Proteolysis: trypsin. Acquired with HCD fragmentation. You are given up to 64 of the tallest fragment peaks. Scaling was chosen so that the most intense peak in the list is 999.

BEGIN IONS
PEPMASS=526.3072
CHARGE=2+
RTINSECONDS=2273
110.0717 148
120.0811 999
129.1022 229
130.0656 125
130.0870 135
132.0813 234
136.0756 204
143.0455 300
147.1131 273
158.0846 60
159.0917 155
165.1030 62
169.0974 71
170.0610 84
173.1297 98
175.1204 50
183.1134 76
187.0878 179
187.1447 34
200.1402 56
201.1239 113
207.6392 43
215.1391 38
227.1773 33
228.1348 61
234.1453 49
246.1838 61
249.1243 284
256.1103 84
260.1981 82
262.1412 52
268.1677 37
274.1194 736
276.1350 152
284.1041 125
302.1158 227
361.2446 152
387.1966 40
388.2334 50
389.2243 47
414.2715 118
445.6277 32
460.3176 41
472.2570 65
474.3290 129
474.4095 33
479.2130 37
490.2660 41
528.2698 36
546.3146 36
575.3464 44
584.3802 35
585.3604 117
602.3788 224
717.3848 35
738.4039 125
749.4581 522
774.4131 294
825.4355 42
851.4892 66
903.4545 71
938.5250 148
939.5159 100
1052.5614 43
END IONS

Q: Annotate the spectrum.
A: y1-18 = 129.10 | y1-17 = 130.09 | immonium Y = 136.08 | y1 = 147.11 | a2 = 173.13 | b2-18 = 183.11 | b2 = 201.12 | y2 = 234.15 | y4 = 460.32 | y5 = 575.35 | y6 = 738.40 | y7 = 851.49 | y8 = 938.53

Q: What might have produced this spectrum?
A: ISIYDILSK
Reliability: 99%